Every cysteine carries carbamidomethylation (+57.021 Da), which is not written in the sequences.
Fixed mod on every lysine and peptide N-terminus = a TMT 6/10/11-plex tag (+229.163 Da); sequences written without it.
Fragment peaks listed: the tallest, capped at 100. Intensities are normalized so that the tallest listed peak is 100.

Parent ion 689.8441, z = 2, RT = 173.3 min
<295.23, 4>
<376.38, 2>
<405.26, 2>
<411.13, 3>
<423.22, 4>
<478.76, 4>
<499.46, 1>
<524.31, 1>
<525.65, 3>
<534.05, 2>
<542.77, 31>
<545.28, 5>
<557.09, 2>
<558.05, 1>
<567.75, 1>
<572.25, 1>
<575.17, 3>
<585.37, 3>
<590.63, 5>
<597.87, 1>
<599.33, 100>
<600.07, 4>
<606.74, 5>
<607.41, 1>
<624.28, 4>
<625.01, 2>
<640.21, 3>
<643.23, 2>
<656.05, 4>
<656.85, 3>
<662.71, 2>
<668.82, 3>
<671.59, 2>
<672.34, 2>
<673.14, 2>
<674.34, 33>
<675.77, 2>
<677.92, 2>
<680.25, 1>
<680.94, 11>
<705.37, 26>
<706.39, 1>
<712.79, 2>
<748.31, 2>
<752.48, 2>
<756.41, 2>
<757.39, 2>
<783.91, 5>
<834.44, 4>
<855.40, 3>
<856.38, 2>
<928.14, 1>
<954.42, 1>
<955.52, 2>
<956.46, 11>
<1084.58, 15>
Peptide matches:
1) WEEPGQQLY (confidence 0.50)
Measured neutral mass: 1377.674 Da
Peak assignments: 423.22 [y3+] | 705.37 [y6+] | 545.28 [b2+] | 674.34 [b3+] | 956.46 [b6+]

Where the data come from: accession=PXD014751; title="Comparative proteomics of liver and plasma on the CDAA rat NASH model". Sample origin: Rattus norvegicus. Enzymatic digestion was performed using trypsin. Acquired on Orbitrap Fusion Lumos with CID.